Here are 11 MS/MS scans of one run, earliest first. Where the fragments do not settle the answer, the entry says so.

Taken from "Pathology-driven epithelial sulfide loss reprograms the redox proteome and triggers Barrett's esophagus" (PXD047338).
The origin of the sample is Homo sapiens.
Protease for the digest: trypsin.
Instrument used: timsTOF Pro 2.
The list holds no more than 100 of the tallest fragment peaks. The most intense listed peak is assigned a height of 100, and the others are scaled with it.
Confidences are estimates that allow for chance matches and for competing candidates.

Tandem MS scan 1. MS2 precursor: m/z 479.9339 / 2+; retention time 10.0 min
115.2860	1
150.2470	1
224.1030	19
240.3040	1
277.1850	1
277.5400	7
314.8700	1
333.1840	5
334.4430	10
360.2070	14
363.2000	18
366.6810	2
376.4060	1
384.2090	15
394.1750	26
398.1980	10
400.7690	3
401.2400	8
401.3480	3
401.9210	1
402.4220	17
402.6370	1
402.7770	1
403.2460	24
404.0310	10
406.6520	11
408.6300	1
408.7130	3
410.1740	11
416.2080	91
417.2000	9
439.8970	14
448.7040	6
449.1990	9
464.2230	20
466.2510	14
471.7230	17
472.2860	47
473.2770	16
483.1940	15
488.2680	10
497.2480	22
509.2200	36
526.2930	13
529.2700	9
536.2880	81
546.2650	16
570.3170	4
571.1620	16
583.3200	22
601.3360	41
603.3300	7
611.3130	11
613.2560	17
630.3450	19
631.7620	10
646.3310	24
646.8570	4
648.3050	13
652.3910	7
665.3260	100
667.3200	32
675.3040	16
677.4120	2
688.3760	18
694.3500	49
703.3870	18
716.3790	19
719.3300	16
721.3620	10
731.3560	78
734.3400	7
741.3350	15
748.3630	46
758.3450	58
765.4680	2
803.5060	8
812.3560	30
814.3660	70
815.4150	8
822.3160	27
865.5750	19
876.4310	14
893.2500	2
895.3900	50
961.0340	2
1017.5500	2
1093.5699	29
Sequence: unknown

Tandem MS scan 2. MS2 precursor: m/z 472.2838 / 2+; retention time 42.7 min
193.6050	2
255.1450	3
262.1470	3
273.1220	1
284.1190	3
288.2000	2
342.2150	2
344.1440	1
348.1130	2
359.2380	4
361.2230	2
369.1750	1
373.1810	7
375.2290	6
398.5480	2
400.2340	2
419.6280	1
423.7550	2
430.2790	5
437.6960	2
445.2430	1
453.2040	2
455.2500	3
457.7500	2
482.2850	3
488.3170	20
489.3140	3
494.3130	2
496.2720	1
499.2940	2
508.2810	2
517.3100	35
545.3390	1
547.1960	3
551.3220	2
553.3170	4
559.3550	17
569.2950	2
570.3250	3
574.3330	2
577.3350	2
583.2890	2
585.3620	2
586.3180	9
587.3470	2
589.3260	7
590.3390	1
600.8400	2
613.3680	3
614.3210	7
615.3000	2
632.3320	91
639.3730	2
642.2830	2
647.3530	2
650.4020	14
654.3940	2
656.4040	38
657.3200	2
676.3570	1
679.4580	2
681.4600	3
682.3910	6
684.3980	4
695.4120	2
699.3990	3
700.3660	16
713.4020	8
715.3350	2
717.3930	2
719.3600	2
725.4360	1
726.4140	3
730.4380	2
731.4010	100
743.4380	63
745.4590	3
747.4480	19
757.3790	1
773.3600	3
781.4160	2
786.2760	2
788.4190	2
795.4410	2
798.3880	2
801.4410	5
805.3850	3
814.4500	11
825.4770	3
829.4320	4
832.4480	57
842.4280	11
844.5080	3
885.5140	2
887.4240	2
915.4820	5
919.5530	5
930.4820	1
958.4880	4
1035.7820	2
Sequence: TVSPALISR
Match confidence: 0.95
Molecular formula: C41H74N12O13 | Precursor mass error: +3.4 ppm | Bonds covered: 6 of 8
Peak labels: 262.1470 = y2; 375.2290 = y3; 488.3170 = y4; 551.3220 = b6-H2O; 559.3550 = y5; 639.3730 = y6-NH3; 656.4040 = y6; 725.4360 = y7-H2O; 726.4140 = y7-NH3; 743.4380 = y7; 825.4770 = y8-NH3
Looks chimeric with: LTVDSAIAR [z=2] - 359.2380 = y3; 517.3100 = y5; 632.3320 = y6; 731.4010 = y7; 832.4480 = y8

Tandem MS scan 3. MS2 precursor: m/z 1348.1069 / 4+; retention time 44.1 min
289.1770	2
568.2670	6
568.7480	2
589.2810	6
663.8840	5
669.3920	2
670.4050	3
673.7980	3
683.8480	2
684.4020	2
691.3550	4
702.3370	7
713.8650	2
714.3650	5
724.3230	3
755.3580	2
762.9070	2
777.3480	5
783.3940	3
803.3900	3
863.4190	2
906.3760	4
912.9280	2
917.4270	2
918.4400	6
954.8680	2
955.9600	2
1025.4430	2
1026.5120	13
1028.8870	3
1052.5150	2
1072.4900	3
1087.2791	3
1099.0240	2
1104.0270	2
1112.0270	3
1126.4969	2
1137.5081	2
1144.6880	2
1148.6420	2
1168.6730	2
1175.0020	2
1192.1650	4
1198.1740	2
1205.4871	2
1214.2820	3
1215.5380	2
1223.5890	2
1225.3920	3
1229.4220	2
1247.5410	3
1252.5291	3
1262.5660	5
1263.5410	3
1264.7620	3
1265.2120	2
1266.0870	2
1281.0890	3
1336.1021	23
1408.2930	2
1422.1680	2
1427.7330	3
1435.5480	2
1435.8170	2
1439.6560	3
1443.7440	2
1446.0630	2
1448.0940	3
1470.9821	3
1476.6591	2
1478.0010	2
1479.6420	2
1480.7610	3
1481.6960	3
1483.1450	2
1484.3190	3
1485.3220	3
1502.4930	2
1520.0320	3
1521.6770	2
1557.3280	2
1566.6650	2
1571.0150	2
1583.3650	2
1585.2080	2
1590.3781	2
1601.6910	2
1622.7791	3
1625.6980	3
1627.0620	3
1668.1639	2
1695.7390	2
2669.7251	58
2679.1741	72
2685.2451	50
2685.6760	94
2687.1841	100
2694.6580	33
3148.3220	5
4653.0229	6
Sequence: no confident match

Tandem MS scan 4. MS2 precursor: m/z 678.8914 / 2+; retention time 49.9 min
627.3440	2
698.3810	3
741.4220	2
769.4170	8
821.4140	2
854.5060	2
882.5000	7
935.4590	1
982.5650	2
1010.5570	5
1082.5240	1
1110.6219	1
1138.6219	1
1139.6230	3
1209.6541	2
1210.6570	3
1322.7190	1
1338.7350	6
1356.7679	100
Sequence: unassigned
Part of the spectrum fits: RVELEAALQQAK [z=2] - 627.3440 = b5; 698.3810 = b6; 769.4170 = b7; 882.5000 = b8; 1010.5570 = b9; 1138.6219 = b10; 1209.6541 = b11

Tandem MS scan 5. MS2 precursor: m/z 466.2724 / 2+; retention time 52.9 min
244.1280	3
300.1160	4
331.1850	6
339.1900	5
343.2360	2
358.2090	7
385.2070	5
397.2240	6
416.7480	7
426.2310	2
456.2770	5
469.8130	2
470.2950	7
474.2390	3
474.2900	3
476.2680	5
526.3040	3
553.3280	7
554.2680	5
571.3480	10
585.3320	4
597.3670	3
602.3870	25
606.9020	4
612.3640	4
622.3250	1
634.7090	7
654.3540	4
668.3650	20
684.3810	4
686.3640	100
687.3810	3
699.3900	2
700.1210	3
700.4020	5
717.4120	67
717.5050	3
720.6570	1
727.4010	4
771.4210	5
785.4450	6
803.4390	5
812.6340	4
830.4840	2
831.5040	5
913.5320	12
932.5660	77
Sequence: unidentified

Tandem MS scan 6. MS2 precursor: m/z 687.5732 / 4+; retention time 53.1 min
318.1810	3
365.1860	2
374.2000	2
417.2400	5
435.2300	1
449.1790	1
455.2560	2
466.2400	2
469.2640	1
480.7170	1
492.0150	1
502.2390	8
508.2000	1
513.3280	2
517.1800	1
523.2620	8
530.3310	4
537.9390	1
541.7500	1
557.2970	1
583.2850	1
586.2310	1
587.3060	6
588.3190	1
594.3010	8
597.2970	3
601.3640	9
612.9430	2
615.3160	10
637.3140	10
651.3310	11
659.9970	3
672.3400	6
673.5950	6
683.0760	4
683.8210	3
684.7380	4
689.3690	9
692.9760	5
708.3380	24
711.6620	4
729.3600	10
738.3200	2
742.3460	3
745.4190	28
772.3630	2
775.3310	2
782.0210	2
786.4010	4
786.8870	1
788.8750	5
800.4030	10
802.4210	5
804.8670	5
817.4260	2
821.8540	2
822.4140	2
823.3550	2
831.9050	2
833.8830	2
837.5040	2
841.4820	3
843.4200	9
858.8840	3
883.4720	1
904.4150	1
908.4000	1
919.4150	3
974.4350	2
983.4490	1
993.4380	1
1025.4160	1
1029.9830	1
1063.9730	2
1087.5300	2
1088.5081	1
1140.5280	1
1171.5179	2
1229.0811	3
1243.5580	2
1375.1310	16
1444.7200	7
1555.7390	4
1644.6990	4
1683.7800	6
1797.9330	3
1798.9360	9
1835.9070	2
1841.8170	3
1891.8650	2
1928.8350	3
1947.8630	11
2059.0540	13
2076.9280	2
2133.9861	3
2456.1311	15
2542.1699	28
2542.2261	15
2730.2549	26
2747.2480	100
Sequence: no confident match

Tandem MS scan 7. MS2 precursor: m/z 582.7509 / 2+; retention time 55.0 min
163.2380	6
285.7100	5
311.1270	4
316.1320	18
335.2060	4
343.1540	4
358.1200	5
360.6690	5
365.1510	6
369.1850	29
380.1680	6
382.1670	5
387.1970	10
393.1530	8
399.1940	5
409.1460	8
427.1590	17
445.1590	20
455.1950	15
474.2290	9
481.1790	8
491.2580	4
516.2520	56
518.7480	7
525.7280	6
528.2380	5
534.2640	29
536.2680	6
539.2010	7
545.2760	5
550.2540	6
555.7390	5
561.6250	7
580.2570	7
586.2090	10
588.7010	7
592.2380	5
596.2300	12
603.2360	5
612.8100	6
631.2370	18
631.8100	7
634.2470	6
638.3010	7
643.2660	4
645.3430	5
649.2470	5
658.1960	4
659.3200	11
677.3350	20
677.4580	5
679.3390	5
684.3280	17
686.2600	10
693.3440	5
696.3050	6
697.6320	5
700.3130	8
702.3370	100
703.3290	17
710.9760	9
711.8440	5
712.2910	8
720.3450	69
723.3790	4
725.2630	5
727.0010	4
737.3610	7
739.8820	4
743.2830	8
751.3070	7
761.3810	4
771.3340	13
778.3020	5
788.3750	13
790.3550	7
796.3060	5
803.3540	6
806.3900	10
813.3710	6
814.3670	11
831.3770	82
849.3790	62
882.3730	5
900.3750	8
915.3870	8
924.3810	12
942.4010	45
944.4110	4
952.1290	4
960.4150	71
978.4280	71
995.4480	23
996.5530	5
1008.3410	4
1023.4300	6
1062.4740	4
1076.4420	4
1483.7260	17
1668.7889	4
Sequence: unassigned

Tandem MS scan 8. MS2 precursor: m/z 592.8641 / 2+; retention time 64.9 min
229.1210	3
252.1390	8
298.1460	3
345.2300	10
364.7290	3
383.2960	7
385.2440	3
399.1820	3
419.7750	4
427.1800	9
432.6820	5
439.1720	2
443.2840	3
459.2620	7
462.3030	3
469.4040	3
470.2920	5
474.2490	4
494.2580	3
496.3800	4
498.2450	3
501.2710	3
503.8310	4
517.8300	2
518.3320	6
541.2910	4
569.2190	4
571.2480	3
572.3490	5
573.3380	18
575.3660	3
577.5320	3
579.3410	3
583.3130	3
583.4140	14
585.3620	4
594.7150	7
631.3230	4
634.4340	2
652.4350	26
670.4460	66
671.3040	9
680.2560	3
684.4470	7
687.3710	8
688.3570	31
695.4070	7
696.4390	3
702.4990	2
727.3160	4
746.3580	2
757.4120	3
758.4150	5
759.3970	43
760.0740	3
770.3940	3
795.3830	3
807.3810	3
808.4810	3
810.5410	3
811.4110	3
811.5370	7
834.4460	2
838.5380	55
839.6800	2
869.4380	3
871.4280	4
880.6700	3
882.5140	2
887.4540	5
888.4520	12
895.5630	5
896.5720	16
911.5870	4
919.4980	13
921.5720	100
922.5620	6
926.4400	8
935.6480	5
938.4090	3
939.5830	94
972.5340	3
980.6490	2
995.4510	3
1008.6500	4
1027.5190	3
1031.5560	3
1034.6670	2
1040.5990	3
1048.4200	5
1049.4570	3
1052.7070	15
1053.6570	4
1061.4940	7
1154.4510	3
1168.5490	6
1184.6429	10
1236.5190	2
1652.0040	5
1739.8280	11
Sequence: no confident match

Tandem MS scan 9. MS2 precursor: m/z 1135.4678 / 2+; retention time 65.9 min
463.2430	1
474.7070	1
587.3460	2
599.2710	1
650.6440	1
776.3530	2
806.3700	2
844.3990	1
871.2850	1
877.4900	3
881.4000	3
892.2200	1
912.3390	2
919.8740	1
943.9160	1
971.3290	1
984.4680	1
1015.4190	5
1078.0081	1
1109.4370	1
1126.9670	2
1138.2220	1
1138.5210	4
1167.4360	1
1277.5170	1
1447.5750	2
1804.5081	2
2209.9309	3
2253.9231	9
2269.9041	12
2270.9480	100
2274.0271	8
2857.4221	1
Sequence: no reliable match

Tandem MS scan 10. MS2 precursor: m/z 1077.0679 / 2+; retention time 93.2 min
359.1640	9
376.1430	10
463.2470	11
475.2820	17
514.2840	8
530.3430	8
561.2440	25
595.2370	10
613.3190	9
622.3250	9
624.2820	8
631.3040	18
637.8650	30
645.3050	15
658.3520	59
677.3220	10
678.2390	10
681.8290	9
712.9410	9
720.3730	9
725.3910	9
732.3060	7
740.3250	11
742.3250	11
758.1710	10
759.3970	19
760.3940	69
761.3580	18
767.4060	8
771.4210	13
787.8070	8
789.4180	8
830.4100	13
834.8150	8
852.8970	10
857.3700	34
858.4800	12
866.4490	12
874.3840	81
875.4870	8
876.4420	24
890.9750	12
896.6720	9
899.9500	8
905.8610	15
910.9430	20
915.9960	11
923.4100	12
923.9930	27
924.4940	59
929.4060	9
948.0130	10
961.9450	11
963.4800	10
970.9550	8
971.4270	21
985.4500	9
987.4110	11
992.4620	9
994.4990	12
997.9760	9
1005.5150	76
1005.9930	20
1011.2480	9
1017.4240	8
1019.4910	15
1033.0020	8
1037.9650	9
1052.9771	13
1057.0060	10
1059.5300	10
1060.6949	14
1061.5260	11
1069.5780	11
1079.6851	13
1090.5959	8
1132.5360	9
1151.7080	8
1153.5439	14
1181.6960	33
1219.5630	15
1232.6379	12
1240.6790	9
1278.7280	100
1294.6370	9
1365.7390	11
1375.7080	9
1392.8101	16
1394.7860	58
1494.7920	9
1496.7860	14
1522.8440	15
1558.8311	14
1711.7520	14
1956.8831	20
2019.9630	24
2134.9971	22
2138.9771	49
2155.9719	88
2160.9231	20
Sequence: none found
Part of the spectrum fits: AAYPDLENPPLLVTPSQQAK [z=2] - 631.3040 = b6; 658.3520 = y6; 759.3970 = y7; 1181.6960 = y11; 1494.7920 = b14

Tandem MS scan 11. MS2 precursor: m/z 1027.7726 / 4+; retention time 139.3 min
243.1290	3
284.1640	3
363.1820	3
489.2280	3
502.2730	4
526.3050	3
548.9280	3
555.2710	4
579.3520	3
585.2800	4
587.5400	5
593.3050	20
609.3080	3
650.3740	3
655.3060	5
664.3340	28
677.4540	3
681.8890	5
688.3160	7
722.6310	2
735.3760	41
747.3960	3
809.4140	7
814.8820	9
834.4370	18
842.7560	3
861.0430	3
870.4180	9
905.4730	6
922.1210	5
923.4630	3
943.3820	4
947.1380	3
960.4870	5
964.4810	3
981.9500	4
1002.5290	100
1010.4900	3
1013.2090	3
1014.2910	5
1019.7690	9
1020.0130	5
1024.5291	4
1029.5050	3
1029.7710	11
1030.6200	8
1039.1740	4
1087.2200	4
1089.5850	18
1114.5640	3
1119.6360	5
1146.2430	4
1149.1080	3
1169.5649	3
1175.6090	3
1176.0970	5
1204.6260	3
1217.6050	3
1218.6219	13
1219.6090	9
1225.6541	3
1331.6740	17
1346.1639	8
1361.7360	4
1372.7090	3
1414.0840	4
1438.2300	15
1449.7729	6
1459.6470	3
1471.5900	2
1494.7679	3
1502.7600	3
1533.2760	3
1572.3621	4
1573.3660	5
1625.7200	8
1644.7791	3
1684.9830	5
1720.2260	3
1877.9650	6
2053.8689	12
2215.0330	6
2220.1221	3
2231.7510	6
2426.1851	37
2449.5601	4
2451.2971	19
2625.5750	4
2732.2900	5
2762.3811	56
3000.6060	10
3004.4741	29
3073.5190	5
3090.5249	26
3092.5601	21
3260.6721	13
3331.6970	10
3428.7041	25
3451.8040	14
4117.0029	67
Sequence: unidentified